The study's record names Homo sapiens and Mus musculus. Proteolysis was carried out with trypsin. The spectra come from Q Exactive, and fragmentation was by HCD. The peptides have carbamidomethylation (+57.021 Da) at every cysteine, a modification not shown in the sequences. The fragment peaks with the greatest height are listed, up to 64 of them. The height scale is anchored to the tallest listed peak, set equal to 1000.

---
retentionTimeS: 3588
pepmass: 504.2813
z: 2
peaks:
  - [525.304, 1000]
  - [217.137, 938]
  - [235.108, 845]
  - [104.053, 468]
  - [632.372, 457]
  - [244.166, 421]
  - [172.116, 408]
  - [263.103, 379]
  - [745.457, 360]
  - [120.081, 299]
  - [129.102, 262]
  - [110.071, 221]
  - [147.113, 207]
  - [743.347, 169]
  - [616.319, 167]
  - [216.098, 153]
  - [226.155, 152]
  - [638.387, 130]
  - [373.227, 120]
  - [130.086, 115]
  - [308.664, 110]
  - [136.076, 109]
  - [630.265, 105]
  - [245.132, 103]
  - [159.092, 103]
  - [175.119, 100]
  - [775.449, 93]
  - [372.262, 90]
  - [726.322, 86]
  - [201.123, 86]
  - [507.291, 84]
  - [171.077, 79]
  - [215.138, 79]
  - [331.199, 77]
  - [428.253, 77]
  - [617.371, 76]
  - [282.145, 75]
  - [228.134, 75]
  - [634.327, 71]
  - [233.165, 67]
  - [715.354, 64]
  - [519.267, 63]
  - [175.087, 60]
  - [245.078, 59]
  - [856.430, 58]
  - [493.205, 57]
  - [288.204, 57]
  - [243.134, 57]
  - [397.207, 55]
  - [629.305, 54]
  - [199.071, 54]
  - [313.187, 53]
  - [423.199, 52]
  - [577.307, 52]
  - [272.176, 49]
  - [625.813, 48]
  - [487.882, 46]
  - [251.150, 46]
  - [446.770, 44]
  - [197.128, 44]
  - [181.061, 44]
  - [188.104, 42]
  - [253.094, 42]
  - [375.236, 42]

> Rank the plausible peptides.
DFLESIRK
Probability: 0.95

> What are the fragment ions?
y1 at 147.113, y5 at 632.372, y6 at 745.457, y7 2+ at 446.770, b2 at 263.103, y1-H2O at 129.102, y1-NH3 at 130.086, a2 at 235.108, imm(F) at 120.081

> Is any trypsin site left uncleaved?
Count: 1. Location: after R7.

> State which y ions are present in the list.
y1, y5, y6 and y7.